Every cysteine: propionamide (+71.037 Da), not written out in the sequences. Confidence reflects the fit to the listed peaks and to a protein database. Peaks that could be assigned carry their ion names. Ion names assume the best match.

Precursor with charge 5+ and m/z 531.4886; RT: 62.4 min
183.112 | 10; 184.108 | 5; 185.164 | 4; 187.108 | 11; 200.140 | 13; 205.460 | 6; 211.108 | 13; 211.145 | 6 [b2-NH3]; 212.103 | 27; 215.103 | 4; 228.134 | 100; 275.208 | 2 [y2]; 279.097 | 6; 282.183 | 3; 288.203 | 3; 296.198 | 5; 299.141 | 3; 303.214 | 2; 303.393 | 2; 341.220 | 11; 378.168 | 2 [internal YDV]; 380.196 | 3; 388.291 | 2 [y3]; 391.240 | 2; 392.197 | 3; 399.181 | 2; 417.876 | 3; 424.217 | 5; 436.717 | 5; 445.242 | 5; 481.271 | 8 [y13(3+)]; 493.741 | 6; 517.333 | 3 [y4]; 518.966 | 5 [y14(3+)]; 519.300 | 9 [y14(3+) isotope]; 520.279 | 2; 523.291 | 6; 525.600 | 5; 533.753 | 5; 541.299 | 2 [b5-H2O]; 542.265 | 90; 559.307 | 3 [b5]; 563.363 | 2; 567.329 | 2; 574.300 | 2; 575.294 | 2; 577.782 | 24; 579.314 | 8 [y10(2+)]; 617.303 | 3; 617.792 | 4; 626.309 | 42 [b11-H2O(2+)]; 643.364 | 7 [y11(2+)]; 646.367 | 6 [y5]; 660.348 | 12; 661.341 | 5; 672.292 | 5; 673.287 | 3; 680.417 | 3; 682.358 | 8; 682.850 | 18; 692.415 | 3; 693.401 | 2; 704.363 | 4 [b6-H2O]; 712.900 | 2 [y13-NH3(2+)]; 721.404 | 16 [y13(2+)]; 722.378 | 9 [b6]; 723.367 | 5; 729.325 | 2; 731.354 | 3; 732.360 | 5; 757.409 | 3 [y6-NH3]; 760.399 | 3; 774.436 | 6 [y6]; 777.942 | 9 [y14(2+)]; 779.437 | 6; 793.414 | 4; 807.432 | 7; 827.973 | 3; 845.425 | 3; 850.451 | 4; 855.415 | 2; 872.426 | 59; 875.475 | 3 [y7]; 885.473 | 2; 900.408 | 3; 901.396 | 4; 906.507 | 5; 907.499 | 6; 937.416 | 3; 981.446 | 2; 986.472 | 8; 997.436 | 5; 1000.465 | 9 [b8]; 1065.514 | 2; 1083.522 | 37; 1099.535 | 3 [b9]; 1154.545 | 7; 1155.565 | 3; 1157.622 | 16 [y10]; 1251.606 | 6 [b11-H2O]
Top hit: VKETTYYDVLGVKPNATQEELKK
ID confidence: very high
Calculated mass: 2652.4010 Da | Precursor error: +2.1 ppm | Cleavages seen: 13 of 22 | Source protein: DnaJ homolog subfamily A member 1 (DNAJA1, P31689) | Residues: 2-24 | Organism: Homo sapiens | Neutral mass: 2652.407 Da | Stretches of unproven order: V1-T5, Y7-D8, G11-V12, P14-A16

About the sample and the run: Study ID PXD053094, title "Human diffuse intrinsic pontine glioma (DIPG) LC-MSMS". The sample was prepared from Homo sapiens. The sample: material: anti-Flag immunoprecipitate from whole-cell lysate; extract: Flag affinity pull-down, SDS-PAGE gel bands. Digestion was done with trypsin. Measured on Q Exactive HF (HCD).